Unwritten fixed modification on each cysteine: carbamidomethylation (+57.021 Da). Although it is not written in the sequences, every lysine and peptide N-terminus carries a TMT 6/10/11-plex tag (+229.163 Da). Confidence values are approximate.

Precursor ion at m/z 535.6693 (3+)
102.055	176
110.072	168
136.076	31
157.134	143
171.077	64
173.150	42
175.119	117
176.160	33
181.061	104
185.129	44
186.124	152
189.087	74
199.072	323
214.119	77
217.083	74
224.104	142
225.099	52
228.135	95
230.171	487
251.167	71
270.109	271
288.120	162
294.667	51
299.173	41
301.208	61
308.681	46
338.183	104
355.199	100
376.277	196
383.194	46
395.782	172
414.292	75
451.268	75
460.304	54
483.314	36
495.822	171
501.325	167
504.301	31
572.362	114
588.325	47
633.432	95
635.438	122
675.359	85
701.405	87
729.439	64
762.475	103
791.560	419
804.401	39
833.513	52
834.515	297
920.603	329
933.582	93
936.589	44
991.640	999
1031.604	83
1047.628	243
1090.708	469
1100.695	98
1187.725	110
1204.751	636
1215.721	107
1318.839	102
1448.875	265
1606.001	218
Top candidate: TLEQNKGK
Est. probability: 90%
Modifications: only the fixed ones
Calculated monoisotopic mass: 1603.9866 Da
Precursor mass error: -0.3 ppm
Explained intensity: 12%
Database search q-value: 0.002
Measured neutral mass: 1603.986 Da
Residues the ladder does not order: T1-Q4, K6-G7
Identified fragments:
102.055	176 "imm. E"
110.072	168 "?"
136.076	31 "?"
157.134	143 "?"
171.077	64 "?"
173.150	42 "?"
175.119	117 "?"
176.160	33 "?"
181.061	104 "?"
185.129	44 "?"
186.124	152 "?"
189.087	74 "?"
199.072	323 "?"
214.119	77 "?"
217.083	74 "?"
224.104	142 "?"
225.099	52 "?"
228.135	95 "?"
230.171	487 "cleaved tag"
251.167	71 "?"
270.109	271 "?"
288.120	162 "?"
294.667	51 "?"
299.173	41 "?"
301.208	61 "?"
308.681	46 "?"
338.183	104 "?"
355.199	100 "?"
376.277	196 "y1"
383.194	46 "?"
395.782	172 "y3(2+)"
414.292	75 "?"
451.268	75 "?"
460.304	54 "?"
483.314	36 "?"
495.822	171 "?"
501.325	167 "?"
504.301	31 "?"
572.362	114 "?"
588.325	47 "?"
633.432	95 "?"
635.438	122 "?"
675.359	85 "?"
701.405	87 "b4"
729.439	64 "?"
762.475	103 "?"
791.560	419 "?"
804.401	39 "?"
833.513	52 "?"
834.515	297 "?"
920.603	329 "?"
933.582	93 "?"
936.589	44 "?"
991.640	999 "?"
1031.604	83 "?"
1047.628	243 "?"
1090.708	469 "?"
1100.695	98 "?"
1187.725	110 "?"
1204.751	636 "?"
1215.721	107 "?"
1318.839	102 "?"
1448.875	265 "?"
1606.001	218 "?"

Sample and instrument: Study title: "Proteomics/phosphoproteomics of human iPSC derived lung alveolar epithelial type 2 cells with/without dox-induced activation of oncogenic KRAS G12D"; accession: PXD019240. Sample: Homo sapiens. The sample: strain: iPSC line with NKX2-1 GFP and SFTPC tdTomato reporters; material: iPSC-derived alveolar epithelial type 2 cells; genotype: doxycycline-inducible KRAS G12D in AAVS1; extract: whole proteome; tmt mix: doxycycline vs vehicle. Protein cleavage by trypsin. For these measurements the instrument was Q Exactive HF-X. The peak lists were processed by MaxQuant, which moves fragments of known charge to their 1+ m/z.